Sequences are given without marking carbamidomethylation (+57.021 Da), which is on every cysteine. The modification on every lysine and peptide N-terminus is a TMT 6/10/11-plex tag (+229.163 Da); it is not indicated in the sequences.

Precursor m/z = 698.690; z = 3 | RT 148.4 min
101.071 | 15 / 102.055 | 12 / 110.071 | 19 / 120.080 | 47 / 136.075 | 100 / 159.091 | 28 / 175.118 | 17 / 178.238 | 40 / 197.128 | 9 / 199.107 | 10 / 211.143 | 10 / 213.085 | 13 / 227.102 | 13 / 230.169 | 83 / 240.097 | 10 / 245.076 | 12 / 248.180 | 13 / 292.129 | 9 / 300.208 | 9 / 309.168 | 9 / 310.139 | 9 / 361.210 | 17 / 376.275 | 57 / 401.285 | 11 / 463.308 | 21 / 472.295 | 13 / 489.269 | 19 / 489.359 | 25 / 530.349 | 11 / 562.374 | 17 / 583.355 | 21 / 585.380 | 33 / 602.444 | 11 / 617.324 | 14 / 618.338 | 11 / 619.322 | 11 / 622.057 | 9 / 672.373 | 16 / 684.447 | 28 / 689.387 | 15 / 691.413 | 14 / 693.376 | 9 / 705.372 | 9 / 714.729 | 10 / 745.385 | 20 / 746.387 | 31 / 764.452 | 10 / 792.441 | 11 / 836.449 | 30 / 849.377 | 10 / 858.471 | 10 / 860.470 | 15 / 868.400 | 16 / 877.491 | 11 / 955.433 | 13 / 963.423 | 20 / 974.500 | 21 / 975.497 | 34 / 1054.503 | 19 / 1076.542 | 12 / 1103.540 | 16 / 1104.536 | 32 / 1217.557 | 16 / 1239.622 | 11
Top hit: NFFDDSVYWEVSK
Probability correct: 0.99
Next best: -
Modified residues: only the fixed ones
Calculated mass: 2093.0512 Da
Share of listed intensity explained: 38%
Protein: Ammonium transporter Rh type A (RHAG, A0ABI7YJT5)
Protein positions: 396-408
Species: Felis catus
Observed mass: 2093.048 Da
Order taken from the database: N1-D5
Explained peaks: 102.055 = immonium E | 120.080 = immonium F | 136.075 = immonium Y | 159.091 = immonium W | 230.169 = tag ion | 376.275 = y1+ | 463.308 = y2+ | 562.374 = y3+ | 691.413 = y4+ | 860.470 = y5-NH3+ | 868.400 = b5+ | 877.491 = y5+ | 955.433 = b6+ | 1054.503 = b7+ | 1217.557 = b8+

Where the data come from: Organism of origin: Felis catus. Recorded for this sample: material: kidney cortex. Protease used: trypsin. Spectra were acquired on Orbitrap Fusion Lumos.